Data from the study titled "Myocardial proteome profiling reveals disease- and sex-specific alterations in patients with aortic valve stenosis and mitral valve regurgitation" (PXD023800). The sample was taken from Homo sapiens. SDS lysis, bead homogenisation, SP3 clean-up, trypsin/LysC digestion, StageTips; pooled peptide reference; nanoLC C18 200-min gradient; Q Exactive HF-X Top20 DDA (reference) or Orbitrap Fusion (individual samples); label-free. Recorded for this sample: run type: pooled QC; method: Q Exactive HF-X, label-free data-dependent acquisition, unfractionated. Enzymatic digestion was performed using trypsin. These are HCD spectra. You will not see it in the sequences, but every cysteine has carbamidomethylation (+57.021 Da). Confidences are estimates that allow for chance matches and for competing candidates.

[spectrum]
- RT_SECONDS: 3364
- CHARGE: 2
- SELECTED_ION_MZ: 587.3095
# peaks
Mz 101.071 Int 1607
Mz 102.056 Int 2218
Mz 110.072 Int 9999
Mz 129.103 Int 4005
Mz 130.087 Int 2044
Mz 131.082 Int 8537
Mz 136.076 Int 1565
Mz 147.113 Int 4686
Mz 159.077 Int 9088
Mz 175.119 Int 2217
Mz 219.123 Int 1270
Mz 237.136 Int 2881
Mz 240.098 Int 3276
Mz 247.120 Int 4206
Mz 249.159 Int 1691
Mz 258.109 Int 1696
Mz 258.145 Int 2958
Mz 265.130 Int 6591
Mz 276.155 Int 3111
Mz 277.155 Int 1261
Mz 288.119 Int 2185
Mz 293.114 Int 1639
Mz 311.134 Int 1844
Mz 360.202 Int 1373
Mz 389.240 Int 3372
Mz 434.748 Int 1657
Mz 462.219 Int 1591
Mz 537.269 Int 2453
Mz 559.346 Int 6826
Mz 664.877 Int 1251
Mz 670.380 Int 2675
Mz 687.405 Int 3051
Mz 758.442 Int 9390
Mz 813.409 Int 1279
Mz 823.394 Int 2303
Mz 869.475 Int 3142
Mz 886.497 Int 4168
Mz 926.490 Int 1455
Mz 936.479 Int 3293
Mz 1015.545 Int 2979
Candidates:
#1 SAEQAQGLLEK [confident]
Mods: none
Calculated mass: 1172.6037 Da
Bond coverage: 8 of 10
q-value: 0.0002
From protein: Glutathione S-transferase kappa 1 (GSTK1, Q9Y2Q3)
Residues: 148-158
Observed mass: 1172.604 Da
Order taken from the database: S1-A2, G7-L8
Assigned peaks: 758.442 is y7, 159.077 is b2, 131.082 is a2, 559.346 is y5, 147.113 is y1, 886.497 is y8, 129.103 is y1-H2O, 389.240 is y3, 240.098 is int. EQ-H2O, 869.475 is y8-NH3, 276.155 is y2, 687.405 is y6, 1015.545 is y9, 258.145 is y2-H2O, 670.380 is y6-NH3, 102.056 is E immonium, 288.119 is b3, 130.087 is y1-NH3, 258.109 is int. EQ, 434.748 is y8-H2O 2+, 101.071 is Q immonium